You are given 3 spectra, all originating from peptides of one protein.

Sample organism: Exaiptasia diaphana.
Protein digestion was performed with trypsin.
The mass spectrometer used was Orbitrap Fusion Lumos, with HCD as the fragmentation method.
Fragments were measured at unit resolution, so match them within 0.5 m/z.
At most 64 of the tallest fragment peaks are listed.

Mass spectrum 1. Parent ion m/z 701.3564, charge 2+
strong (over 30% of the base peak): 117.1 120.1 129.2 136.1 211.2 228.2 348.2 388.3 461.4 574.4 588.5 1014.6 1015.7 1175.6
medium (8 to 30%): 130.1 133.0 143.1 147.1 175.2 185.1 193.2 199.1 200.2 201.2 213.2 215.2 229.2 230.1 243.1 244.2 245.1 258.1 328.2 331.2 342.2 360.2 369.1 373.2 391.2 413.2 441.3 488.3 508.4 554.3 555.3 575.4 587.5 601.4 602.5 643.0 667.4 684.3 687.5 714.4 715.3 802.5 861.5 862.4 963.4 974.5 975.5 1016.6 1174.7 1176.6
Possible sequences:
1. VQC[Carbamidomethyl]PDDILINSK (confidence 0.99)
Fragment assignments:
| m/z | ion |
|---|---|
| 147.1 | y1 |
| 348.2 | y3 |
| 461.4 | y4 |
| 574.4 | y5 |
| 687.5 | y6 |
| 802.5 | y7 |
| 1014.6 | y9 |
| 1174.7 | y10 |
| 228.2 | b2 |
| 388.3 | b3 |
| 129.2 | y1-H2O |
| 211.2 | b2-NH3 |
| 360.2 | a3 |
| 575.4 | y5 13C |
| 1015.7 | y9 13C |

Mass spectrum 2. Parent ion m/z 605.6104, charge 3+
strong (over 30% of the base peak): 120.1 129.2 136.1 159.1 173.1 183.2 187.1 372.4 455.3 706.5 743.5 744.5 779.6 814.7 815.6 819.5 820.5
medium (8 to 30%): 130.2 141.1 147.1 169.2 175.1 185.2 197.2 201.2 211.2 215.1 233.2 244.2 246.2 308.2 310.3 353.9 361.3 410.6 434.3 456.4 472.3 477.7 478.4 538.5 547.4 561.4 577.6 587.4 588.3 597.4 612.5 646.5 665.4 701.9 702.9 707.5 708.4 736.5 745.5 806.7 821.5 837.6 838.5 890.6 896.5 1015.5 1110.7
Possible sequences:
1. DAAGNYAHC[Carbamidomethyl]FFSIDVK (confidence 0.99)
Fragment assignments:
| m/z | ion |
|---|---|
| 147.1 | y1 |
| 246.2 | y2 |
| 361.3 | y3 |
| 561.4 | y5 |
| 1015.5 | y8 |
| 612.5 | y10++ |
| 779.6 | y13++ |
| 814.7 | y14++ |
| 187.1 | b2 |
| 129.2 | y1-H2O |
| 837.6 | y7-H2O |
| 169.2 | b2-H2O |
| 159.1 | a2 |
| 120.1 | imm(F) |
| 136.1 | imm(Y) |
| 838.5 | y7-H2O 13C |

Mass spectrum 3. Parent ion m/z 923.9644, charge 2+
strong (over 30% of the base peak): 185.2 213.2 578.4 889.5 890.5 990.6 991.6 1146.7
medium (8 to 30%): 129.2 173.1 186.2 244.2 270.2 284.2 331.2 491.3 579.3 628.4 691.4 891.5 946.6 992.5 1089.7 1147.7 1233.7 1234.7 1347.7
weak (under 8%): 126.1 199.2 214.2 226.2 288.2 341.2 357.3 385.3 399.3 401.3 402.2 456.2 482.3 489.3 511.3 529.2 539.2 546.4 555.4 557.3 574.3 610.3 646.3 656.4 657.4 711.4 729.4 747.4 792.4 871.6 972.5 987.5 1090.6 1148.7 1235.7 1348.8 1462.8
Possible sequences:
1. VIATDNSGVTPTISC[Carbamidomethyl]SPK (confidence 0.99)
Fragment assignments:
| m/z | ion |
|---|---|
| 244.2 | y2 |
| 331.2 | y3 |
| 491.3 | y4 |
| 578.4 | y5 |
| 691.4 | y6 |
| 792.4 | y7 |
| 889.5 | y8 |
| 990.6 | y9 |
| 1089.7 | y10 |
| 1146.7 | y11 |
| 1233.7 | y12 |
| 1347.7 | y13 |
| 1462.8 | y14 |
| 213.2 | b2 |
| 284.2 | b3 |
| 385.3 | b4 |
| 129.2 | y1-H2O |
| 226.2 | y2-H2O |
| 871.6 | y8-H2O |
| 972.5 | y9-H2O |
| 482.3 | b5-H2O |
| 185.2 | a2 |
| 357.3 | a4 |
| 579.3 | y5 13C |
| 890.5 | y8 13C |
| 991.6 | y9 13C |
| 1090.6 | y10 13C |
| 1147.7 | y11 13C |
| 1234.7 | y12 13C |
| 1348.8 | y13 13C |

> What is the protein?
HYR domain-containing protein (A0A913XGT4).

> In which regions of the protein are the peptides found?
VQCPDDILINSK (32-43), VIATDNSGVTPTISCSPK (53-70), DAAGNYAHCFFSIDVK (89-104).

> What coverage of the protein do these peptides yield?
46 of 315 residues (15%).